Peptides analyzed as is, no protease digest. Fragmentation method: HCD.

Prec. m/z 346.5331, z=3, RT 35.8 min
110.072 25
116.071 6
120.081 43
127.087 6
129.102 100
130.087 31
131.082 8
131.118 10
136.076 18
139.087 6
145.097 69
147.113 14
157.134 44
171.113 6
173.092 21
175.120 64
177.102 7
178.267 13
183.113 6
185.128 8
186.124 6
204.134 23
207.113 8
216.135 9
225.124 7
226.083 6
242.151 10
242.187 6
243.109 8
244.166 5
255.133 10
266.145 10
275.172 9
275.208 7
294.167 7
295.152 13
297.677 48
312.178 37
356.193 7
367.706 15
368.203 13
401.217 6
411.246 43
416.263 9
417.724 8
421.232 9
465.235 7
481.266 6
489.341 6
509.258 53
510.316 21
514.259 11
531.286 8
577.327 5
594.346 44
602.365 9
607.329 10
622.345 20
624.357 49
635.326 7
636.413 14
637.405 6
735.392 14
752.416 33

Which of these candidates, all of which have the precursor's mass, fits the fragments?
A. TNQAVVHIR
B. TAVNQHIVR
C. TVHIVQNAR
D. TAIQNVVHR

Candidate D, TAIQNVVHR.

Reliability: 99%
Peak identities: 110.072 -> imm(H), 145.097 -> a2, 173.092 -> b2, 175.120 -> y1, 294.167 -> y2-H2O, 295.152 -> y2-NH3, 312.178 -> y2, 356.193 -> internal IQN, 368.203 -> y6-NH3(2+), 411.246 -> y3, 510.316 -> y4, 607.329 -> y5-NH3, 624.357 -> y5, 735.392 -> y6-NH3, 752.416 -> y6